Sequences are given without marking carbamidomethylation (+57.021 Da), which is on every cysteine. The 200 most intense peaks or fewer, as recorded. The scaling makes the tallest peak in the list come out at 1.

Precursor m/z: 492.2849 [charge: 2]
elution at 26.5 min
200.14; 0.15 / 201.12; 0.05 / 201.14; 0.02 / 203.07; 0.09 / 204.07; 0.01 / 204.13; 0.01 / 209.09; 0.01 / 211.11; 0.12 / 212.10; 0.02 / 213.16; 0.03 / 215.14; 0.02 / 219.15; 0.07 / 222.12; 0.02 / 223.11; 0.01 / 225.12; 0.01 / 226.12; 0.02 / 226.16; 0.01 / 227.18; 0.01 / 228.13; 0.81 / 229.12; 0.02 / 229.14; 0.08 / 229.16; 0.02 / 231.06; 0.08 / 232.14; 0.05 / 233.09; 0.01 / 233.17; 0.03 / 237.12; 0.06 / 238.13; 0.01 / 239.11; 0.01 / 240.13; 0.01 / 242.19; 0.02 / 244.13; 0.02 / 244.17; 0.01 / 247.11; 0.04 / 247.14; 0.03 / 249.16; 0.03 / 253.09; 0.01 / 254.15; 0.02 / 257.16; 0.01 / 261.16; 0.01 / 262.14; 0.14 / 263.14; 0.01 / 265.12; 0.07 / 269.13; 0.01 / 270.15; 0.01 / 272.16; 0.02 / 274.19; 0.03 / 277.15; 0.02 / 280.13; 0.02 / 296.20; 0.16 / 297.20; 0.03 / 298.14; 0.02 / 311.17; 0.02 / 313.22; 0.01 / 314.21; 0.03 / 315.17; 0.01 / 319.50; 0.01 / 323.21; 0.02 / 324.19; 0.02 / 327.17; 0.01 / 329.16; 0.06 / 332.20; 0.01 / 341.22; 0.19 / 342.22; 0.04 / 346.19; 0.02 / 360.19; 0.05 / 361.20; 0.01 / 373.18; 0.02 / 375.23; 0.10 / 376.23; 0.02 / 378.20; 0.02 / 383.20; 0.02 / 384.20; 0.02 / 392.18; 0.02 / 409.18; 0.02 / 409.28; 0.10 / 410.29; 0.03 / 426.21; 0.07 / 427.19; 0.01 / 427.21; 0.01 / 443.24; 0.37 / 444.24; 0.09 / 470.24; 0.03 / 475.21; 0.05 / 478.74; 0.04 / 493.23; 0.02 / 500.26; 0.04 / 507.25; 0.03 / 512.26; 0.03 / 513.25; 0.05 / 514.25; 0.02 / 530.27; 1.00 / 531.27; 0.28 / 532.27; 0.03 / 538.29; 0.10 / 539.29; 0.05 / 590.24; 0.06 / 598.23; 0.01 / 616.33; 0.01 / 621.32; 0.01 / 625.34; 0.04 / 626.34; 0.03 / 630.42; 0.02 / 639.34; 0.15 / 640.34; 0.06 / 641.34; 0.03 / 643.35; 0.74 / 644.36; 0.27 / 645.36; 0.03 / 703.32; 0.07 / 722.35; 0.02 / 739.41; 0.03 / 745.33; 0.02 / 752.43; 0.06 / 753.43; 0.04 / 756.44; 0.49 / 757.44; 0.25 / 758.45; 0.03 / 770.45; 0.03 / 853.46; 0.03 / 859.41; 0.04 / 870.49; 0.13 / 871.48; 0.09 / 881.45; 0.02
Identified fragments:
- 200.14: a2
- 201.12: int(LS)
- 201.14: a2 isotope
- 211.11: b2-NH3
- 212.10: int(PN)
- 222.12: y4++
- 227.18: int(LL)
- 228.13: b2
- 229.14: b2 isotope
- 232.14: y2
- 269.13: int(PNG)
- 296.20: int(LLS-H2O)
- 297.20: int(LLS-H2O) isotope
- 313.22: a3
- 314.21: int(LLS)
- 323.21: b3-H2O
- 324.19: b3-NH3
- 329.16: y3-NH3
- 341.22: b3
- 342.22: b3 isotope
- 346.19: y3
- 426.21: y4-NH3
- 427.21: y4-NH3 isotope
- 443.24: y4
- 444.24: y4 isotope
- 512.26: y5-H2O
- 513.25: y5-NH3
- 514.25: y5-NH3 isotope
- 530.27: y5
- 531.27: y5 isotope
- 532.27: y5 2nd isotope
- 625.34: y6-H2O
- 643.35: y6
- 644.36: y6 isotope
- 645.36: y6 2nd isotope
- 739.41: y7-NH3
- 752.43: b7
- 753.43: b7 isotope
- 756.44: y7
- 757.44: y7 isotope
- 758.45: y7 2nd isotope
- 853.46: y8-NH3
- 870.49: y8
Match: LNLLSPNGR (almost certain, 99%)
Modifications: none | Elemental formula: C42H74N14O13 | Share of listed intensity explained: 70% | Cleavages seen: 7 of 8 | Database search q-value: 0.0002 | Protein: Beta-galactosidase (LOC113517594, A0ABM3MGP1) | Location: 417-425 | Stretches of unproven order: G8-R9

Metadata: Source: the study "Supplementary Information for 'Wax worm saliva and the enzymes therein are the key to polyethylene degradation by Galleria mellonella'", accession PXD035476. The sample comes from Galleria mellonella. Conditions of this sample: material: saliva; time: larva; medium: beeswax. Enzymatic digestion was performed using trypsin. Note that the instrument was Q Exactive HF.